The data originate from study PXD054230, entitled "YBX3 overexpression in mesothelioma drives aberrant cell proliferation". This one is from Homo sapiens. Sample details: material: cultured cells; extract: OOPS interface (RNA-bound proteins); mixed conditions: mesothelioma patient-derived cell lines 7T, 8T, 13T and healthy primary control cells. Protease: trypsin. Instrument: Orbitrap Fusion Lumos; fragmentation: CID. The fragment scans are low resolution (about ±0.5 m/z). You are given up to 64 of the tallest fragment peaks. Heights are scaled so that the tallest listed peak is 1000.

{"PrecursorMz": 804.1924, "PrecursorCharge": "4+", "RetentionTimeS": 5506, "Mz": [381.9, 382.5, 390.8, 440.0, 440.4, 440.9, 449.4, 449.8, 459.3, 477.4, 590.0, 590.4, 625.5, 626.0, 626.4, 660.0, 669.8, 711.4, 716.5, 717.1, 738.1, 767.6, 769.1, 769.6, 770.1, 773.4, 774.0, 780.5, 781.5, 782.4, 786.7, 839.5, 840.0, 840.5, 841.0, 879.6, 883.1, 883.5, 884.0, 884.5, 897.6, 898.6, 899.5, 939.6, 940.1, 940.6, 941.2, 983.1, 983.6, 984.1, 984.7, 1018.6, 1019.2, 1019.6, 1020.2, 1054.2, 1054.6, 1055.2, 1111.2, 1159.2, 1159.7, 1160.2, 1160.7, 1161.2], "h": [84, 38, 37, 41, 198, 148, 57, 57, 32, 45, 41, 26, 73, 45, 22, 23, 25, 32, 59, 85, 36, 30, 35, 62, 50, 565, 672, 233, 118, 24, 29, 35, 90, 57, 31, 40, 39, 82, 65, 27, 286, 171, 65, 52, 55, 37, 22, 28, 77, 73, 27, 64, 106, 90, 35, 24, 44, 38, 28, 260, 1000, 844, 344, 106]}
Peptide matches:
* (tmtpro)-ATFSSVPLAASISAVSLEVAQPGPSNRPR - 90%
Chemical formula: C135[13C]7H234N38[15N]2O44
Calculated mass: 3212.7478 Da
Precursor error: -2.3 ppm
Explained intensity: 26%
Cleavages seen: 9 of 28
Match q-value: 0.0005
Peak identities: 440.9 [y8^2]; 839.5 [y16^2]; 883.1 [y17^2]; 939.6 [y18^2]; 983.1 [y19^2]; 1054.2 [y21^2]; 1159.2 [y23^2]; 773.4 [y23^3]; 477.4 [b2]; 711.4 [b4]; 459.3 [b2-H2O]; 780.5 [b5-H2O]; 879.6 [b6-H2O]; 897.6 [b16^2 or b6]; 781.5 [b5-H2O+i]